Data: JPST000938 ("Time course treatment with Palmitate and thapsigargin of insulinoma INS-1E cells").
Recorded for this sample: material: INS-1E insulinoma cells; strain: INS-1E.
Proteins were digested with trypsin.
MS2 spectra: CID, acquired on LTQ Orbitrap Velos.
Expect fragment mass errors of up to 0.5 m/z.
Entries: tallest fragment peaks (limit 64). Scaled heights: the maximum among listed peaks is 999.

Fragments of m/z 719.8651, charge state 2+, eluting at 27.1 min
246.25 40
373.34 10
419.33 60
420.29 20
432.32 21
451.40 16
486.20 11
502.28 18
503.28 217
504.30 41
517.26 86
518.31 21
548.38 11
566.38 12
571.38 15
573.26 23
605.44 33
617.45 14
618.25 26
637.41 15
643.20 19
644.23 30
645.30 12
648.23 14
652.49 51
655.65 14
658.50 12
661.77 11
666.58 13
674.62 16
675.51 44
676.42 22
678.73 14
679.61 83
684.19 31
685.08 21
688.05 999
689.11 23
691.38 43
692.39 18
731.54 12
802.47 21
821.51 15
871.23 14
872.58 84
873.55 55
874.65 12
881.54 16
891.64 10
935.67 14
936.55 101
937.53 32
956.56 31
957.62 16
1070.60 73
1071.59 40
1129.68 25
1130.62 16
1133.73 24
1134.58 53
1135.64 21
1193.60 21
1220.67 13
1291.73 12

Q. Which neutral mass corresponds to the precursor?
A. Evaluating 2 × (m/z − 1.00728) gives 1437.716 Da.

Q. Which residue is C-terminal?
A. Residue: alanine (A).

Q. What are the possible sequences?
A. [iTRAQ8plex]-NM[Oxidation]AALDAADRA [confident, 99%]

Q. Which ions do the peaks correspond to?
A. 246.25 [y2] | 419.33 [b1] | 420.29 [b1 13C] | 432.32 [y4] | 503.28 [y5] | 504.30 [y5 13C] | 618.25 [y6] | 691.38 [b4-NH3] | 692.39 [b4-NH3 13C] | 802.47 [y8] | 821.51 [b5] | 936.55 [b6] | 937.53 [b6 13C] | 1193.60 [b9]